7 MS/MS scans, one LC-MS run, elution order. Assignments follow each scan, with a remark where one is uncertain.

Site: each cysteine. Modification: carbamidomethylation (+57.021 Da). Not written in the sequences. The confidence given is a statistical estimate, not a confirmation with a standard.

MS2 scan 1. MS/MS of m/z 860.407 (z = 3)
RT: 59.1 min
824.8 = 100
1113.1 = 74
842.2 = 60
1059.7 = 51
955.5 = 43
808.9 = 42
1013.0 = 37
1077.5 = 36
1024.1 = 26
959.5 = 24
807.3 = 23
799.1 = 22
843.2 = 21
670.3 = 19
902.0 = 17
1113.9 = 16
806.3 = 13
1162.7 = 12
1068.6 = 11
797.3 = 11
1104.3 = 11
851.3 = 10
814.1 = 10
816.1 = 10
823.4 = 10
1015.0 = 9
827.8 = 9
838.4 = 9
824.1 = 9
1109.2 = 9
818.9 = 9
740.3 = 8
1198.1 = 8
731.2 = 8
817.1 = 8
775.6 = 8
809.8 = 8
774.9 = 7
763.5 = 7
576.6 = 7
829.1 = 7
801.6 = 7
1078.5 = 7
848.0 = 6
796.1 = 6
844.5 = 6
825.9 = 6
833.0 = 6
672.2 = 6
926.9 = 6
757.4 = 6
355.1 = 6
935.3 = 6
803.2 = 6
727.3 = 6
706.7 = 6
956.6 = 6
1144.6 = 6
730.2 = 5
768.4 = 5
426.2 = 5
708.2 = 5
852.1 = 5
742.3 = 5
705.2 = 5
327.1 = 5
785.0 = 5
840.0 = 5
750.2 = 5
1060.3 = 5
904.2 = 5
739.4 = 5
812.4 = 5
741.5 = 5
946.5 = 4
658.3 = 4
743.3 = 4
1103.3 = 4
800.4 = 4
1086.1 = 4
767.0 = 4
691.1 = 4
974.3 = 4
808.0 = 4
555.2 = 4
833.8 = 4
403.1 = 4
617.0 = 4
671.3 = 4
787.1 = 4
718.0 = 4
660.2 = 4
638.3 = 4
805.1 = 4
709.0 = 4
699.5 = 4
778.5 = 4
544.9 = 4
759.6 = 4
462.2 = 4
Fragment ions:
m/z 1113.1: y21++
m/z 955.5: y18++
m/z 1013.0: y19++
m/z 1077.5: y20++
m/z 799.1: y23+++
m/z 670.3: b7
m/z 806.3: y15++
m/z 1162.7: y22++
m/z 1068.6: y20-H2O++
m/z 838.4: b9-H2O
m/z 1198.1: y23++
m/z 731.2: y7
m/z 775.6: y22+++
m/z 727.3: b8
m/z 426.2: b5
m/z 974.3: y10
m/z 555.2: b6
m/z 671.3: b7 iso1
Best candidate: IAAVAEDGEP[+15.9949]CVTYIGADGAGHYVK
Confidence in the match: about even, 40%
Observed mass: 2578.199 Da

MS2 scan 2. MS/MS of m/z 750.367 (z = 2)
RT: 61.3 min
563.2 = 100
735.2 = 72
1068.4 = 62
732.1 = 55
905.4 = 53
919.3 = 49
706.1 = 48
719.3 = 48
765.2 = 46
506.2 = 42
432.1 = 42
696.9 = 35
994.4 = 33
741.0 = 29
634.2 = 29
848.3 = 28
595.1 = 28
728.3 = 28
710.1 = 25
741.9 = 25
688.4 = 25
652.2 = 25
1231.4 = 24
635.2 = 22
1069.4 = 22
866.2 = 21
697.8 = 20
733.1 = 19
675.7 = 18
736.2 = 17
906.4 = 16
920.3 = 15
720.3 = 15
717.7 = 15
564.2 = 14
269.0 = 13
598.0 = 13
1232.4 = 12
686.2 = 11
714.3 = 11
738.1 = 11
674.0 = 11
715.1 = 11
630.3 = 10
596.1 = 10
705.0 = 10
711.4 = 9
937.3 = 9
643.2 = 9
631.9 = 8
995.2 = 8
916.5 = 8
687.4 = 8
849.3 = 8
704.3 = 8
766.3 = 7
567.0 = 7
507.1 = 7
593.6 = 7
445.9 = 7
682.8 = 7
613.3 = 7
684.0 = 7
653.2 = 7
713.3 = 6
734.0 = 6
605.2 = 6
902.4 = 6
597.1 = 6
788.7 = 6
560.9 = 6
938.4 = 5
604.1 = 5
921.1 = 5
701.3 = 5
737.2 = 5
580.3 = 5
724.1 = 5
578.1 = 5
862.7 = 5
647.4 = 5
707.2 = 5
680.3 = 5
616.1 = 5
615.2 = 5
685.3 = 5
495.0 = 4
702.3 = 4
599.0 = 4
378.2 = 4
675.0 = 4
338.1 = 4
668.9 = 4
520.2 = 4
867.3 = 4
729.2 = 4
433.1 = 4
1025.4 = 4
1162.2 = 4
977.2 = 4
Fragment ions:
m/z 563.2: y5
m/z 735.2: y7
m/z 1068.4: y10
m/z 905.4: y9
m/z 919.3: b8-H2O
m/z 765.2: b6
m/z 506.2: y4
m/z 432.1: b3
m/z 994.4: b9
m/z 634.2: y6
m/z 848.3: y8
m/z 595.1: b4
m/z 652.2: b5
m/z 1231.4: y11
m/z 1069.4: y10 iso1
m/z 866.2: b7
m/z 736.2: y7 iso1
m/z 906.4: y9 iso1
m/z 564.2: y5 iso1
m/z 269.0: b2
m/z 1232.4: y11 iso1
m/z 596.1: b4 iso1
m/z 937.3: b8
m/z 995.2: b9 iso1
m/z 766.3: b6 iso1
m/z 567.0: a4
m/z 507.1: y4 iso1
m/z 653.2: b5 iso1
m/z 938.4: b8 iso1
m/z 578.1: b4-NH3
m/z 680.3: y12++
m/z 338.1: y2
m/z 867.3: b7 iso1
m/z 433.1: b3 iso1
m/z 977.2: b9-NH3
Best candidate: [+26.0157]-NQYYGITAGPAYR
Confidence in the match: highly likely, 85%
Modified residues: an acetaldehyde adduct on the N-terminus | Calculated mass: 1498.7205 Da | Bond coverage: 10 of 12 | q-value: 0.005 | Source protein: Outer membrane protein X (ompX, P0A919) | Observed mass: 1498.719 Da | Stretches of unproven order: P10-A11, Y12-R13

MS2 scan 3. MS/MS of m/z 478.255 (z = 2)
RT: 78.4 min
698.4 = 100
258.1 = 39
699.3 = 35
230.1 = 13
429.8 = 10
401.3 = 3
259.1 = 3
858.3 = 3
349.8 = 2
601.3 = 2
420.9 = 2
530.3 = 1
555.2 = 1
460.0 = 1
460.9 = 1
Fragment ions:
m/z 698.4: y6
m/z 258.1: b2
m/z 699.3: y6 iso1
m/z 230.1: a2
m/z 429.8: y7++
m/z 401.3: y3
m/z 858.3: y7
m/z 349.8: y6++
m/z 601.3: y5
m/z 530.3: y4
m/z 555.2: b5
Best candidate: PCPAELLR
Confidence in the match: almost certain, 99%
Modified residues: only the fixed ones | Molecular formula: C41H70N12O12S | Calculated mass: 954.4957 Da | Bond coverage: 5 of 7 | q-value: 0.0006 | Source protein: Tryptophanase (tnaA, Q8XB34) | Observed mass: 954.495 Da | Stretches of unproven order: L6-R8

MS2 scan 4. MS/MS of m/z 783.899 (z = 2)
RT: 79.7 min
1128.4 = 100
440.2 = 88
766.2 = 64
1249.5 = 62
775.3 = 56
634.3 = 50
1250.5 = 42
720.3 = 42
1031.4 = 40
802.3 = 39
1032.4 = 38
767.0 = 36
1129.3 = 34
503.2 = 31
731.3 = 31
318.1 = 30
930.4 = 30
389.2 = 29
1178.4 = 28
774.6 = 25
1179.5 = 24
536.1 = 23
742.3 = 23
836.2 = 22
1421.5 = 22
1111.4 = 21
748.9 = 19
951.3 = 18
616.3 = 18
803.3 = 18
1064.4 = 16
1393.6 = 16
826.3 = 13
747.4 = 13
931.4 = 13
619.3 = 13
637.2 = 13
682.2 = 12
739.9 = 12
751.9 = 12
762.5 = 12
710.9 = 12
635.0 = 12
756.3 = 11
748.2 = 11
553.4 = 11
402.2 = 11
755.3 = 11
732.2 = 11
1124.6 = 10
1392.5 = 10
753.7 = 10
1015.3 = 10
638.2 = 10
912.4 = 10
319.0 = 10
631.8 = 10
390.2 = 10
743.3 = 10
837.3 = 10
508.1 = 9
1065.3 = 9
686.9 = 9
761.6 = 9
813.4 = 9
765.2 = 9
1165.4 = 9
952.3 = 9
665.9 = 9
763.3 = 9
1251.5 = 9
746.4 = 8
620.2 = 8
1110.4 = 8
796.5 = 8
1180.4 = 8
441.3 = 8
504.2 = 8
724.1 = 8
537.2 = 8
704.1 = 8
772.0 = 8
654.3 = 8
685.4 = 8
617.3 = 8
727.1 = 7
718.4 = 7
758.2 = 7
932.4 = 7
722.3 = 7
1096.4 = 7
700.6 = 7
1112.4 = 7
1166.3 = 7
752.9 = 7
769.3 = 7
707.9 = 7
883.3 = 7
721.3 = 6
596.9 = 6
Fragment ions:
m/z 1249.5: y11
m/z 1250.5: y11 iso1
m/z 1031.4: y9
m/z 802.3: y7
m/z 503.2: y4
m/z 731.3: y6
m/z 318.1: b2
m/z 930.4: y8
m/z 389.2: b3
m/z 1178.4: y10
m/z 1179.5: y10 iso1
m/z 536.1: b4
m/z 836.2: b7
m/z 951.3: b8
m/z 616.3: y5
m/z 803.3: y7 iso1
m/z 1064.4: b9
m/z 931.4: y8 iso1
m/z 619.3: b5-H2O
m/z 637.2: b5
m/z 402.2: y3
m/z 732.2: y6 iso1
m/z 1392.5: b12
m/z 390.2: b3 iso1
m/z 837.3: b7 iso1
m/z 508.1: a4
m/z 1065.3: b9 iso1
m/z 765.2: b6
m/z 1165.4: b10
m/z 952.3: b8 iso1
m/z 504.2: y4 iso1
m/z 537.2: b4 iso1
m/z 617.3: y5 iso1
m/z 1166.3: b10 iso1
Best candidate: [+26.0157]-YQAFTQADLTNLR
Confidence in the match: highly likely, 85%
Modified residues: an acetaldehyde adduct on the N-terminus | Calculated mass: 1565.7838 Da | Bond coverage: 10 of 12 | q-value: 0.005 | Source protein: ADP-L-glycero-D-manno-heptose-6-epimerase (hldD, P67911) | Observed mass: 1565.783 Da | Stretches of unproven order: Y1-Q2, N11-L12

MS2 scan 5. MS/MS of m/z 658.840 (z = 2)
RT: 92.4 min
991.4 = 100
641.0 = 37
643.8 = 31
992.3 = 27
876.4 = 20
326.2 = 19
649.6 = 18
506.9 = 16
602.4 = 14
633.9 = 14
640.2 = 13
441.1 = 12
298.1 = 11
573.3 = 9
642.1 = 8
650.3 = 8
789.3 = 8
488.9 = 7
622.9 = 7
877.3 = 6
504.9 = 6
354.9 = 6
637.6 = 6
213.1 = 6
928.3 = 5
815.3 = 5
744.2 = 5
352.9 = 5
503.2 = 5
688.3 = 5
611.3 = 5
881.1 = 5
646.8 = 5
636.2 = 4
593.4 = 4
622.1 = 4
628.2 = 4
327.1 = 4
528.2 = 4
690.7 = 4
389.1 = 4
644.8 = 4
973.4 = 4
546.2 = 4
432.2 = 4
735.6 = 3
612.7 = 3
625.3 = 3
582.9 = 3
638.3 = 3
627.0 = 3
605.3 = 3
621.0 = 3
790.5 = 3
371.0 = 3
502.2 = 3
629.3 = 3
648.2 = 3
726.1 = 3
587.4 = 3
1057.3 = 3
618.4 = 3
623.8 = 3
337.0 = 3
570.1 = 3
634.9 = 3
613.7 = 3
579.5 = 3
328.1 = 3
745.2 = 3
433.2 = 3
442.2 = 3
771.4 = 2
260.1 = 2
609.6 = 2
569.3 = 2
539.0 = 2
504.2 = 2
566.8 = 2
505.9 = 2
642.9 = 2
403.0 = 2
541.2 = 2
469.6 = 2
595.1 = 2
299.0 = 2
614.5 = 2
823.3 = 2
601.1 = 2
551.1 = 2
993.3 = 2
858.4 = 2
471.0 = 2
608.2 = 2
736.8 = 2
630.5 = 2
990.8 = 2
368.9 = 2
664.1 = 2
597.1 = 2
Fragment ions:
m/z 991.4: y9
m/z 992.3: y9 iso1
m/z 876.4: y8
m/z 326.2: b2
m/z 649.6: precursor-H2O++
m/z 441.1: b3
m/z 298.1: a2
m/z 573.3: y5
m/z 789.3: y7
m/z 877.3: y8 iso1
m/z 928.3: b8
m/z 815.3: b7
m/z 744.2: b6
m/z 688.3: y6
m/z 611.3: b5-H2O
m/z 528.2: b4
m/z 389.1: y3
m/z 973.4: y9-H2O
m/z 502.2: y4
m/z 629.3: b5
m/z 726.1: b6-H2O
m/z 1057.3: b9
m/z 745.2: b6 iso1
m/z 442.2: b3 iso1
m/z 771.4: y7-H2O
m/z 260.1: y2
Best candidate: [+26.0157]-IWDSTDALELK
Confidence in the match: more likely than not, 75%
Observed mass: 1315.665 Da

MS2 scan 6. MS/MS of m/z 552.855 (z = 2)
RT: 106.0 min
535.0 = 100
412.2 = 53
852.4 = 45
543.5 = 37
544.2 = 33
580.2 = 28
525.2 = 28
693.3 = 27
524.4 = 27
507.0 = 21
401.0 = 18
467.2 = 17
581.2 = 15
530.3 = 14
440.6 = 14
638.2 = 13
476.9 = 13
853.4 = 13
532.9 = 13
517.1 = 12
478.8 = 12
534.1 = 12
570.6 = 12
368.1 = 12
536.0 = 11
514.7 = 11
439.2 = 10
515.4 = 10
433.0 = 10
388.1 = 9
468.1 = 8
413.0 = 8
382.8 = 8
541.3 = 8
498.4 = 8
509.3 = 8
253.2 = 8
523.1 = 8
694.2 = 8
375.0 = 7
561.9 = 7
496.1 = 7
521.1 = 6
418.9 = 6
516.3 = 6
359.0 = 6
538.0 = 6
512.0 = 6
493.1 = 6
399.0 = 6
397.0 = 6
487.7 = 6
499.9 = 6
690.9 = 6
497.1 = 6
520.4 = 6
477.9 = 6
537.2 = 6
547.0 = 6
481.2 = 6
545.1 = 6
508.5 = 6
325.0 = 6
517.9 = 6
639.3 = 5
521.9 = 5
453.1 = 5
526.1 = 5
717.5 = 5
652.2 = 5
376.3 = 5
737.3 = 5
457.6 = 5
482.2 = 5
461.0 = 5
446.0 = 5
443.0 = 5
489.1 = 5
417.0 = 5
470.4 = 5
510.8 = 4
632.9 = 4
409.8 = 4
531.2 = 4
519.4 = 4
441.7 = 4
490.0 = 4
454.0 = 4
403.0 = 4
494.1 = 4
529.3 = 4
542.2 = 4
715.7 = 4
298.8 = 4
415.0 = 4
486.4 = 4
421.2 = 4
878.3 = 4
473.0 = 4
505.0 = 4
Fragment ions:
m/z 412.2: y4
m/z 852.4: y8
m/z 543.5: precursor-H2O++
m/z 580.2: b5
m/z 525.2: y5
m/z 693.3: b6
m/z 467.2: b4
m/z 638.2: y6
m/z 853.4: y8 iso1
m/z 368.1: b3
m/z 439.2: a4
m/z 413.0: y4 iso1
m/z 694.2: b6 iso1
m/z 639.3: y6 iso1
m/z 526.1: y5 iso1
Best candidate: [+26.0157]-ILDVLIPPAK
Confidence in the match: highly likely, 85%
Modified residues: an acetaldehyde adduct on the N-terminus | Calculated mass: 1103.6954 Da | Bond coverage: 5 of 9 | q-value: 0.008 | Source protein: ATP-dependent protease ATPase subunit HslU (hslU, P0A6H6) | Observed mass: 1103.695 Da | Stretches of unproven order: I1-L2, P7-K10

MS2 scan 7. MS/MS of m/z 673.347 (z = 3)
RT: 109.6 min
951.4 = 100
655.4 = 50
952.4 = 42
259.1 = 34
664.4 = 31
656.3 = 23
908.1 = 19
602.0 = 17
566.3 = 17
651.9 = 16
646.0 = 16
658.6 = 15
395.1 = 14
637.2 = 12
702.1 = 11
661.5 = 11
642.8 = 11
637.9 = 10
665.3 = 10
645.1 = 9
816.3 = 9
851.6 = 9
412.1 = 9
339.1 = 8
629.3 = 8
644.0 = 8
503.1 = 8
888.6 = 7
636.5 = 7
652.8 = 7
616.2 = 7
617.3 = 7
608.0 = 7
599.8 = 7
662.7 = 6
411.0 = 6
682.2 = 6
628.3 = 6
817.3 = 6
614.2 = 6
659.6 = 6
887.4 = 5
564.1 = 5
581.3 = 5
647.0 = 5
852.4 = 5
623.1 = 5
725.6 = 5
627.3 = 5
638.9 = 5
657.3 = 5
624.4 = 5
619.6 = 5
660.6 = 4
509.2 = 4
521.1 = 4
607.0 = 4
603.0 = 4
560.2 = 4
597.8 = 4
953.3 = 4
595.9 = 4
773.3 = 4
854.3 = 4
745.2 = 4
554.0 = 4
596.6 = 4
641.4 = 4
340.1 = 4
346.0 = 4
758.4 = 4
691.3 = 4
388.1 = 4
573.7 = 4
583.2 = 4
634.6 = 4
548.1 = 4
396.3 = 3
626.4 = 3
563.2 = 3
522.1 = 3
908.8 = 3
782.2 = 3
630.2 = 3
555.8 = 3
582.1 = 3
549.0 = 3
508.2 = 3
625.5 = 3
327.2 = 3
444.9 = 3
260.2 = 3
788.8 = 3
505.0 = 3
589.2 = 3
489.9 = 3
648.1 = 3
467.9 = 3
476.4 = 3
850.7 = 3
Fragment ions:
m/z 664.4: b6
m/z 908.1: b18++
m/z 602.0: b12++
m/z 566.3: b11++
m/z 637.2: b13++
m/z 702.1: b14++
m/z 642.8: y13++
m/z 665.3: b6 iso1
m/z 816.3: y8 or b16++
m/z 851.6: b17++
Best candidate: FADVACAGP[+15.9949]LLAAELDALGK
Confidence in the match: less likely, 35%
Observed mass: 2017.019 Da

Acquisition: The biological material was derived from Escherichia coli. The sample: method: C18 nanoLC, Orbitrap Fusion Lumos, positive mode, DDA CID. Digestion: trypsin. Fragmented by CID. Fragment m/z values are accurate only to about 0.5.